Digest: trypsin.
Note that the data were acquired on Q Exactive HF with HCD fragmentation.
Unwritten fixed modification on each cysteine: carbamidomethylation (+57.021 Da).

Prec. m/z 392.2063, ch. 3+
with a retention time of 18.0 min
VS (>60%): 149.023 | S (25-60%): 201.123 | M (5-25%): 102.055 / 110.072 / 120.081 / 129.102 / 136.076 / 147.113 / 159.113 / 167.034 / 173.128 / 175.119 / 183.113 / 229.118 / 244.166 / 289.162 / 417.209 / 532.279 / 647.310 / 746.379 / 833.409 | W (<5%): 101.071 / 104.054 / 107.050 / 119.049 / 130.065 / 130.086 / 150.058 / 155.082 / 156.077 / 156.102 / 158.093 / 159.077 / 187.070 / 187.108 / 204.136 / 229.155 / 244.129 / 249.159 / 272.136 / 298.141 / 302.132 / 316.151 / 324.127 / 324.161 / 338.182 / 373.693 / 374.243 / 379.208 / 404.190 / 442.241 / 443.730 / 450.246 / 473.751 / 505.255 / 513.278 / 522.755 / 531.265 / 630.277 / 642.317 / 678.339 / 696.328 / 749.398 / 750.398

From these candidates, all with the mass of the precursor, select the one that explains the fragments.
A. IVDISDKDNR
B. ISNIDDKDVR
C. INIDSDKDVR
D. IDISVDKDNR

It's D: IDISVDKDNR.

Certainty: 0.99
Peak labels: 175.119 y1 +R, 289.162 y2 +N, 404.190 y3 +D, 532.279 y4 +K, 647.310 y5 +D, 324.161 y5 2+, 746.379 y6 +V, 373.693 y6 2+, 833.409 y7 +S, 417.209 y7 2+, 473.751 y8 2+ +I, 531.265 y9 2+ +D, 229.118 b2 +ID, 443.730 b8 2+, 158.093 y1-NH3, 272.136 y2-NH3, 522.755 y9-NH3 2+, 201.123 a2, 298.141 internal-DIS-H2O, 302.132 internal-SVD, 316.151 internal-DIS